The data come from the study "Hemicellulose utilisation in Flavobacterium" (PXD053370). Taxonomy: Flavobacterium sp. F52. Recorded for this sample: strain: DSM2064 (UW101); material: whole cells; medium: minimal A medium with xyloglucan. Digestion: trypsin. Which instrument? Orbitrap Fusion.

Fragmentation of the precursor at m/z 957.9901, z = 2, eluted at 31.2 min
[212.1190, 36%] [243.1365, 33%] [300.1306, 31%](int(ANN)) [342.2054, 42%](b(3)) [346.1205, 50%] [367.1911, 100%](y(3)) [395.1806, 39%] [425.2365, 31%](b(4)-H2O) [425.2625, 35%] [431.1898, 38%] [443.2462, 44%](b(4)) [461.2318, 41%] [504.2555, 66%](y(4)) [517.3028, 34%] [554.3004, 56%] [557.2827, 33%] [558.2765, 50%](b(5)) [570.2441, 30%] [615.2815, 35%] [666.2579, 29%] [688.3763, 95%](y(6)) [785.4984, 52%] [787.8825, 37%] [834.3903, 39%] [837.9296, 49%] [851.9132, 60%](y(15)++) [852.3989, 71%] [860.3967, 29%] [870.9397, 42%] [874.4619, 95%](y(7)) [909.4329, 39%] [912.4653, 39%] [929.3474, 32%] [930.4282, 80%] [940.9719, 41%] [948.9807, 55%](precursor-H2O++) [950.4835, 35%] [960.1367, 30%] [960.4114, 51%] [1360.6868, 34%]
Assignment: VIETDANNAIWIAHGYK, 0.99
Modified residues: none
Elemental formula: C87H131N23O26
Monoisotopic mass: 1913.9636 Da
Precursor mass error: +1.1 ppm
Matched intensity: 36%
Backbone bonds with an ion: 8 of 16
Order not shown by the fragments: V1-I2, A6-I10, I12-A13, G15-K17